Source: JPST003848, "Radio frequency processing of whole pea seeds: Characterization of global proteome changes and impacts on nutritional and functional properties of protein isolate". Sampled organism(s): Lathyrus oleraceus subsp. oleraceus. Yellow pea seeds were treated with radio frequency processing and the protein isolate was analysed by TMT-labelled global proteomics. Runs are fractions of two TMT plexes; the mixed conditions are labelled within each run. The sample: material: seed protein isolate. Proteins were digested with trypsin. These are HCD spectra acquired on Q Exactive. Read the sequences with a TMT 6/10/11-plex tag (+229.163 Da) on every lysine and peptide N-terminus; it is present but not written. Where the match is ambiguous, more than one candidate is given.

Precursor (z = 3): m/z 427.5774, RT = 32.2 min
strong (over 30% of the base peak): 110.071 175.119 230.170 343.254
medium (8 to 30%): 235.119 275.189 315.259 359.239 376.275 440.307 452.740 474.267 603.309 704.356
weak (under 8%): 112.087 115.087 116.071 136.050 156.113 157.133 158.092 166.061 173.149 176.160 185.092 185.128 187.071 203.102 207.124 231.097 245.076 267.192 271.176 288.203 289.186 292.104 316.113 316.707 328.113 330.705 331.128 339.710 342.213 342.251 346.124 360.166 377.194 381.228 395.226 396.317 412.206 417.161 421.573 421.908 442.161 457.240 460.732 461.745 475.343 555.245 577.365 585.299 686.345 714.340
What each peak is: 175.119 [y1+], 288.203 [y2+], 359.239 [y3+], 474.267 [y4+], 603.309 [y5+], 704.356 [y6+], 343.254 [b1+], 440.307 [b2+], 577.365 [b3+], 289.186 [b3++], 339.710 [b4++], 461.745 [b6++], 158.092 [y1-NH3+], 271.176 [y2-NH3+], 342.213 [y3-NH3+], 457.240 [y4-NH3+], 585.299 [y5-H2O+], 686.345 [y6-H2O+], 412.206 [y7-H2O++], 460.732 [y8-H2O++], 330.705 [b4-H2O++], 395.226 [b5-H2O++], 452.740 [b6-H2O++], 315.259 [a1+], 421.573 [precursor-H2O+++], 157.133 [internal AI-CO], 185.128 [internal AI], 187.071 [internal DA], 203.102 [internal TE-CO], 207.124 [internal PH-CO], 231.097 [internal TE], 235.119 [internal PH], 245.076 [internal ED], 316.113 [internal EDA], 328.113 [internal TED-H2O], 346.124 [internal TED], 417.161 [internal TEDA], 110.071 [H immonium], 112.087 [R-NH3 immonium], 230.170 [tag ion], 421.908 [precursor-H2O+++ iso1]
Best candidate: IPHTEDAIR
Certainty: high, 99%
Elemental formula: C53[13C]4H94N15[15N]O17
Mass error: +1.3 ppm
Cleavages seen: 8 of 8
From protein: folate gamma-glutamyl hydrolase (KIW84_056597, A0A9D4X0Z7)
Protein positions: 275-283
Stretches of unproven order: none